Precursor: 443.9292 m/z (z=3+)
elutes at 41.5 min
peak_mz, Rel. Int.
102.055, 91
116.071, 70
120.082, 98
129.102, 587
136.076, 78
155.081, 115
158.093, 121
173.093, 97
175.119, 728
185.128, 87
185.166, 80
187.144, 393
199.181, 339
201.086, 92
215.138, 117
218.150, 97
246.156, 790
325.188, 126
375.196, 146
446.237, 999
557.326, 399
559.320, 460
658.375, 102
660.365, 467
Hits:
#1 TDKVIITIAEAR [99%]
Precursor error: -0.4 ppm | Intensity explained: 75% | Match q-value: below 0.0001 | Residues the ladder does not order: T1-K3, V4-I5
Ions assigned:
ion	m/z
y1	175.119
y2	246.156
y3	375.196
y4	446.237
y5	559.320
y6	660.365
b3^2+	173.093
b5	557.326
y1-17	158.093
IA internal	185.128
IT-28 internal	187.144
AE internal	201.086
IT internal	215.138
imm. E	102.055

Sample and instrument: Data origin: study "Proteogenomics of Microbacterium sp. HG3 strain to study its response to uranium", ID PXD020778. The material is from Microbacterium sp. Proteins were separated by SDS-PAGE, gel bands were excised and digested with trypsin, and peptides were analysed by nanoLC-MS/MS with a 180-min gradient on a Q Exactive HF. Conditions of this sample: strain: HG3. Protease for the digest: trypsin. Mass spectrometer: Q Exactive HF.